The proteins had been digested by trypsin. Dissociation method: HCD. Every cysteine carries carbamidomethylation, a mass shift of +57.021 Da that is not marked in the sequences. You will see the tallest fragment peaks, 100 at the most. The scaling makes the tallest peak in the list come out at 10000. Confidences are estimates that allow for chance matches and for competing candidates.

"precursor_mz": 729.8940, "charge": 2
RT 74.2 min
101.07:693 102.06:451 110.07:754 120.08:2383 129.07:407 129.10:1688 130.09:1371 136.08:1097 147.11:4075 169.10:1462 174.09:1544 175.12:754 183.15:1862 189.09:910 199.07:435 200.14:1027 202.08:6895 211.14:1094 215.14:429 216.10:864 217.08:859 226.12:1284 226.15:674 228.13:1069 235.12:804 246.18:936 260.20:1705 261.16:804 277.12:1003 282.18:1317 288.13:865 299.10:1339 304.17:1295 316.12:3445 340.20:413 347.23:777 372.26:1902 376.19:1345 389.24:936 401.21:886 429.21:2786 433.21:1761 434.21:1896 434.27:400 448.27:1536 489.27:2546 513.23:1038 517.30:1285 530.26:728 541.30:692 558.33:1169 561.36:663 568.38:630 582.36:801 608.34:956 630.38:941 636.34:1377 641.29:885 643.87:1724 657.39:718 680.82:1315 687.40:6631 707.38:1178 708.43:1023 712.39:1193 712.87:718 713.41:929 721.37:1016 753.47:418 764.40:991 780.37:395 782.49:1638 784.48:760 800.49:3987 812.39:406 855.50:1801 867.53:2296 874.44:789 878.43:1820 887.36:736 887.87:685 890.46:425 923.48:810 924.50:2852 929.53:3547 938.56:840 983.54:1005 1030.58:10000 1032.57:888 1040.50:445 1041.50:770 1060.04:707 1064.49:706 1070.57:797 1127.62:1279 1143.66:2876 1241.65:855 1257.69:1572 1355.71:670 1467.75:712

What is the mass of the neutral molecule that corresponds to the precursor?
The expression (m/z − 1.00728) × 2 evaluates to 1457.773 Da.

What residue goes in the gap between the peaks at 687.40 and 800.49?
Subtraction gives 113.09, which matches the residue mass of leucine or isoleucine (L/I) (113.08).

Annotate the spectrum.
- 147.11: y(1)
- 260.20: y(2)
- 389.24: y(3)
- 517.30: y(4)
- 630.38: y(5)
- 687.40: y(6)
- 800.49: y(7)
- 929.53: y(8)
- 1030.58: y(9)
- 1143.66: y(10)
- 202.08: b(2)
- 316.12: b(3)
- 429.21: b(4)
- 530.26: b(5)
- 129.10: y(1)-H2O
- 130.09: y(1)-NH3
- 299.10: b(3)-NH3
- 513.23: b(5)-NH3
- 641.29: b(6)-H2O
- 174.09: a(2)
- 288.13: a(3)
- 401.21: a(4)
- 721.37: prec-NH3++
- 200.14: internal-NL-CO
- 215.14: internal-LT
- 228.13: internal-NL
- 101.07: imm Q
- 102.06: imm E

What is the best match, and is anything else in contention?
NSNLTELGLQEIK
Confidence: 99%
Competing matches: none

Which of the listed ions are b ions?
b2, b3, b4 and b5.

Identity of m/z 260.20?
mz=260.20; ion=y(2); description=the last 2 residues (IK), charge 1+